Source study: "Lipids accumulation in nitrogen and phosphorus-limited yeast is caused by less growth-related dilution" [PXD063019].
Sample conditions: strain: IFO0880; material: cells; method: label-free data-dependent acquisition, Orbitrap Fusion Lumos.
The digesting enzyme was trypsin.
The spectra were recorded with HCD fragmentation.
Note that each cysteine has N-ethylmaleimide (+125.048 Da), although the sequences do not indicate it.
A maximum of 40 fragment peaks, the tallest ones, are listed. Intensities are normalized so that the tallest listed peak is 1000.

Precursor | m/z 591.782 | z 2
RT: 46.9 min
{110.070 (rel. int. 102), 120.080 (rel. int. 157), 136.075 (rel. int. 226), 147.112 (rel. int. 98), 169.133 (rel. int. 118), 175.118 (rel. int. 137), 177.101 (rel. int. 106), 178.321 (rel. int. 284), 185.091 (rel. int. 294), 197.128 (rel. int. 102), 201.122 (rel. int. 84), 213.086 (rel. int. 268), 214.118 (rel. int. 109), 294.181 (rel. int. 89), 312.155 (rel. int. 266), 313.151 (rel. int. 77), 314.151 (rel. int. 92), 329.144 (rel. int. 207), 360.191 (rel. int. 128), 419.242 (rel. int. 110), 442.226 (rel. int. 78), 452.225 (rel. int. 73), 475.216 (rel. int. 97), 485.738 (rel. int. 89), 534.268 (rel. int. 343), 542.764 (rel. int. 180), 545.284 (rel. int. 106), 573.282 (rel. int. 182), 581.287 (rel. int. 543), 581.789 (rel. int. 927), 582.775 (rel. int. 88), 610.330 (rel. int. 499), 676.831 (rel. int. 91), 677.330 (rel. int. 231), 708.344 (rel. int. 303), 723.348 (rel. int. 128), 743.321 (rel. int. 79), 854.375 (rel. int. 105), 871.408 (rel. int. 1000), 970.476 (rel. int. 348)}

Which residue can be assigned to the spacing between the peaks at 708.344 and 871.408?
The peaks are 163.064 apart, matching tyrosine (Y) with residue mass 163.063.

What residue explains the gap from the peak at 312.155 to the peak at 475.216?
The residue matching the gap of 163.061 is tyrosine (Y), residue mass 163.063.

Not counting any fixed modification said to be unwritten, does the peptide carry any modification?
None.

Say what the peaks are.
- 147.112: y1
- 294.181: y2
- 545.284: y4
- 708.344: y5
- 871.408: y6
- 970.476: y7
- 485.738: y7^2+
- 534.268: y8^2+
- 213.086: b2
- 312.155: b3
- 475.216: b4
- 854.375: y6-NH3
- 185.091: a2
- 582.775: precursor-H2O^2+
- 169.133: internal-PV-CO
- 197.128: internal-PV
- 360.191: internal-PVY
- 110.070: immonium H
- 120.080: immonium F
- 136.075: immonium Y

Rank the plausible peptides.
DPVYYNHFK
Probability: 99%

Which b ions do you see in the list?
b2, b3 and b4.

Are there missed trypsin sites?
Missed sites: 0.

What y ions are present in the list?
y1, y2, y4, y5, y6, y7 and y8.